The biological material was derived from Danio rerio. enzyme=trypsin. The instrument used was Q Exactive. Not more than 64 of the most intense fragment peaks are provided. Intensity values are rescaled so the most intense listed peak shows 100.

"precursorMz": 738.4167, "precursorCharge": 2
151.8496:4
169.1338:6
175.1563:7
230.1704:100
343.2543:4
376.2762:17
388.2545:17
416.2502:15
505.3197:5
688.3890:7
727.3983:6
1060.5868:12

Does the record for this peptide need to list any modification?
Yes. To be listed: a TMT 6/10/11-plex tag on the N-terminus and a TMT 6/10/11-plex tag on K8.

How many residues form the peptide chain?
Length: 8 residues.

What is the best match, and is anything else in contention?
1. [TMT6plex]-WPVDLMEK[TMT6plex], probability 99%

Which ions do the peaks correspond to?
376.2762 is y1, 505.3197 is y2, 1060.5868 is y7, 416.2502 is b1, 727.3983 is b4, 388.2545 is a1, 230.1704 is tag ion

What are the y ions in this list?
y1, y2 and y7.

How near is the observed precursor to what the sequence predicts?
The theoretical value, m/z 738.4203, yields a relative error of -4.8 ppm.

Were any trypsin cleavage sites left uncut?
None.